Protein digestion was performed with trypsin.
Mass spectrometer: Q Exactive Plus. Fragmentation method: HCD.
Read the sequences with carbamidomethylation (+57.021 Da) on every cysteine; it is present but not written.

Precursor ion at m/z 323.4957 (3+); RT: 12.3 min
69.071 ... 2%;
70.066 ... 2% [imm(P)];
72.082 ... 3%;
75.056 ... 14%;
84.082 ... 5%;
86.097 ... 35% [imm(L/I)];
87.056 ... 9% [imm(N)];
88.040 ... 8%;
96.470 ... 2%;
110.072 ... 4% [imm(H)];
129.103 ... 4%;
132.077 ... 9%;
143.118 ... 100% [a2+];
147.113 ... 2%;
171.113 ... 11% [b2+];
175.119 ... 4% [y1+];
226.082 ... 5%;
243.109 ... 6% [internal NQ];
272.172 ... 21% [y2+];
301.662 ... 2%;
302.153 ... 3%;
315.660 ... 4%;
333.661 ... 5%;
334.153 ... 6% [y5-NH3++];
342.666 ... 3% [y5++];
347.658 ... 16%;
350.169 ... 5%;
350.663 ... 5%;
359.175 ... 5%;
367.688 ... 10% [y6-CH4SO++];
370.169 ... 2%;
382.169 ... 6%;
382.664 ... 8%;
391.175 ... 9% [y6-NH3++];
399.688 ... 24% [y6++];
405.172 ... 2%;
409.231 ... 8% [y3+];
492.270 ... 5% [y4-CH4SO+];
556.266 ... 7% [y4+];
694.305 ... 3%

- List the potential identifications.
  - GINQM(+15.99)HPR (very strong, 99%)

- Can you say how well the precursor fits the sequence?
  Error in ppm: -0.5 (calculated m/z 323.4959).